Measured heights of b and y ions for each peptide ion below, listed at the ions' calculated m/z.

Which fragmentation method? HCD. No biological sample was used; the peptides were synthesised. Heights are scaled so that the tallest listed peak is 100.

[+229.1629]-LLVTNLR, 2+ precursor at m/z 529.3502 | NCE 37
```
175.119   100 (y1)
288.203   12 (y2)
343.254   61 (b1)
402.246   6 (y3)
456.338   74 (b2)
503.294   17 (y4)
555.407   76 (b3)
602.362   29 (y5)
656.454   45 (b4)
715.446   77 (y6)
770.497   84 (b5)
883.581   27 (b6)
```

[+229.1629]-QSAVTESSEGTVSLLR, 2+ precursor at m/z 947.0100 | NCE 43
```
175.119   100 (y1)
288.203   18 (y2)
358.229   82 (b1)
401.287   9 (y3)
445.261   79 (b2)
516.298   97 (b3)
587.388   25 (y5)
615.366   58 (b4)
688.435   10 (y6)
716.414   24 (b5)
745.457   38 (y7)
845.457   23 (b6)
874.499   6 (y8)
932.489   13 (b7)
961.531   9 (y9)
1019.521   7 (b8)
1048.563   23 (y10)
1148.563   7 (b9)
1177.606   7 (y11)
1278.654   12 (y12)
1377.722   3 (y13)
1535.791   6 (y15)
```

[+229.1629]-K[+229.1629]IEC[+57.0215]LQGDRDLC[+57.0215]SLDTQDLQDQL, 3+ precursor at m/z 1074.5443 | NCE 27
```
132.102   1 (y1)
260.160   15 (y2)
350.760   2 (b2 2+)
375.187   17 (y3)
415.281   5 (b3 2+)
495.296   2 (b4 2+)
503.246   21 (y4)
551.838   8 (b5 2+)
587.428   5 (b1)
615.868   16 (b6 2+)
616.330   9 (y5)
644.378   2 (b7 2+)
700.512   2 (b2)
701.892   24 (b8 2+)
731.357   5 (y6)
779.942   7 (b9 2+)
837.456   31 (b10 2+)
859.416   3 (y7)
893.998   18 (b11 2+)
960.463   7 (y8)
974.013   20 (b12 2+)
1017.529   17 (b13 2+)
1074.071   100 (b14 2+)
1131.585   77 (b15 2+)
1182.109   20 (b16 2+)
1246.138   37 (b17 2+)
1303.651   68 (b18 2+)
1360.193   44 (b19 2+)
1402.776   6 (b8)
1424.223   26 (b20 2+)
1481.736   20 (b21 2+)
```

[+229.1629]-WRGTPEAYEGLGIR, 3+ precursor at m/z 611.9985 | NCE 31
```
175.119   100 (y1)
478.761   50 (b6 2+)
515.330   100 (y5)
644.373   50 (y6)
660.333   50 (b9 2+)
688.843   100 (b10 2+)
773.896   100 (b12 2+)
830.438   50 (b13 2+)
878.473   50 (y8)
```

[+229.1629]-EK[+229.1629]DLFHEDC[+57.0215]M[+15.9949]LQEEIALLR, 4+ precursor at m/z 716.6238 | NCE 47
```
175.119   33 (y1)
288.203   7 (y2)
359.213   4 (b1)
401.287   8 (y3)
410.241   7 (b6 3+)
416.252   81 (b3 2+)
453.255   13 (b7 3+)
472.324   20 (y4)
472.794   46 (b4 2+)
491.598   54 (b8 3+)
544.941   14 (b9 3+)
546.329   100 (b5 2+)
585.408   19 (y5)
593.953   3 (b10 3+)
614.858   23 (b6 2+)
679.379   12 (b7 2+)
714.451   15 (y6)
736.893   29 (b8 2+)
816.908   5 (b9 2+)
831.498   11 (b3)
843.493   21 (y7)
944.582   7 (b4)
971.552   11 (y8)
1084.636   3 (y9)
1091.650   6 (b5)
```